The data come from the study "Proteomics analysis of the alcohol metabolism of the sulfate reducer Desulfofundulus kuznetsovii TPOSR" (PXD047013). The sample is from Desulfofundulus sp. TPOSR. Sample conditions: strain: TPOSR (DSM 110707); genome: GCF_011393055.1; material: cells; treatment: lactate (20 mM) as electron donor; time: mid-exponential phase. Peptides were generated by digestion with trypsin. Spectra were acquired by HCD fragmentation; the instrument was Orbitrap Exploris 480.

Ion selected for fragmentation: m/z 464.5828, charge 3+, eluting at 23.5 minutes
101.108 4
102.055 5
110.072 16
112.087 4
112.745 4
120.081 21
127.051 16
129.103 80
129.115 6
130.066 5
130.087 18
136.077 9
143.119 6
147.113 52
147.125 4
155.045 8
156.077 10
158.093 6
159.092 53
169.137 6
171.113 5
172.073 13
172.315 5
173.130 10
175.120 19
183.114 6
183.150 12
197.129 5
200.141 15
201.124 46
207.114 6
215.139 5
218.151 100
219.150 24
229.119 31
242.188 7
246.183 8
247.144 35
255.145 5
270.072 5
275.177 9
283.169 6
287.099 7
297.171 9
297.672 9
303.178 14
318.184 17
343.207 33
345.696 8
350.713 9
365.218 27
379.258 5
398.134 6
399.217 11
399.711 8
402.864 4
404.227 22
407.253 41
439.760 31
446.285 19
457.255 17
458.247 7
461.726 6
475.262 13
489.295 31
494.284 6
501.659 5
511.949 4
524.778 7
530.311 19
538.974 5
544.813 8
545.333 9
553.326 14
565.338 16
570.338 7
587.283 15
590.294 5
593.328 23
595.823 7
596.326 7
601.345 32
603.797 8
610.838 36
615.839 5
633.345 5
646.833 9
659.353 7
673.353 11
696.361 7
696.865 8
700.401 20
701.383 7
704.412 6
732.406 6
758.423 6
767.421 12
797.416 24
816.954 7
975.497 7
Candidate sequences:
1. GNDQVRFELSVK, 0.99
Chemical formula: C60H98N18O20
Monoisotopic mass: 1390.7205 Da
Precursor error: +4.4 ppm
Share of listed intensity explained: 26%
Cleavages seen: 6 of 11
Ion assignments: 101.11 [imm K], 102.06 [imm E], 112.09 [imm R-NH3], 120.08 [imm F], 129.10 [y1-H2O], 129.12 [imm R], 130.09 [y1-NH3], 147.11 [y1], 155.05 [b2-NH3], 172.07 [b2], 215.14 [y4-NH3^2+], 246.18 [y2], 270.07 [b3-NH3], 287.10 [b3], 398.13 [b4-NH3], 439.76 [y7^2+], 489.30 [y8^2+], 544.81 [y9-NH3^2+], 553.33 [y9^2+], 610.84 [y10^2+], 659.35 [y11-NH3^2+]